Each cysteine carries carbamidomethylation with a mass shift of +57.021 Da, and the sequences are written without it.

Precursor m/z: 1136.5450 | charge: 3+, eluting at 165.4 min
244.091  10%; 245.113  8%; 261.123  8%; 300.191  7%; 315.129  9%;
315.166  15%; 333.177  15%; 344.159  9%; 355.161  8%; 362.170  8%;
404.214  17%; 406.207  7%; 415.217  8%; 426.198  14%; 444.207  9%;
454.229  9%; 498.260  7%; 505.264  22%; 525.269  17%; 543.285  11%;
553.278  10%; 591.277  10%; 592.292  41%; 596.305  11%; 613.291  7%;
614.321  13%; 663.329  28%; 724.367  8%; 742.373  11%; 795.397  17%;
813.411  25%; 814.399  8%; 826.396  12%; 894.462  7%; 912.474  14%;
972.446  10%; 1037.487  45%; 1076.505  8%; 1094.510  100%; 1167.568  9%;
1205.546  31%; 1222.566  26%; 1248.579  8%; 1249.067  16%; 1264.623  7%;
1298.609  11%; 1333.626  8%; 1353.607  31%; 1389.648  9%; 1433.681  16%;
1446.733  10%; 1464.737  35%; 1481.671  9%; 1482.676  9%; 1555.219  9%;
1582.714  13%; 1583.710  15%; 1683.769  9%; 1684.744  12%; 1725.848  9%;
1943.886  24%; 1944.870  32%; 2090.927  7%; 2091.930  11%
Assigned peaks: 244.091: int(DGA), 261.123: int(PY), 300.191: b3, 315.129: int(DGAA), 315.166: y3-H2O, 333.177: y3, 344.159: int(PYT-H2O), 362.170: int(PYT), 404.214: y4, 406.207: int(YNK), 415.217: b4, 454.229: b5-H2O, 505.264: y5, 525.269: b6-H2O, 543.285: b6, 553.278: int(YNKF), 591.277: int(PYTTQ), 592.292: y6, 596.305: b7-H2O, 614.321: b7, 663.329: y7, 724.367: b8-H2O, 742.373: b8, 795.397: b9-H2O, 813.411: b9, 826.396: y8, 894.462: b10-H2O, 912.474: b10, 972.446: y18 2+, 1037.487: y10, 1076.505: y11-H2O, 1094.510: y11, 1205.546: y12-NH3, 1222.566: y12, 1248.579: y22 2+, 1333.626: y24 2+, 1353.607: y13, 1446.733: b14-H2O, 1464.737: b14, 1481.671: y14, 1482.676: y14 13C, 1582.714: y15, 1583.710: y15 13C, 1683.769: y16, 1943.886: y18, 2090.927: y19, 2091.930: y19 13C
Peptide matches:
1. SLVDGAAQAVYNKFPYTTQMQGPNYASTAEGK [99%]
Molecular formula: C150H227N39O50S
Calculated mass: 3406.6140 Da
Precursor mass error: -0.2 ppm
Backbone bonds with an ion: 22 of 31
Measured neutral mass: 3406.613 Da
Termini: one end was not made by the enzyme

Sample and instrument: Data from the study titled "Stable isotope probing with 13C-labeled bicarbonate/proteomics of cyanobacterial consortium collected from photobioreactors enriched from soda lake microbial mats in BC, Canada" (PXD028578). In terms of species, the sample is from Phormidium sp. OSCR. The digest was prepared with trypsin. Instrument: Q Exactive; fragmentation: HCD.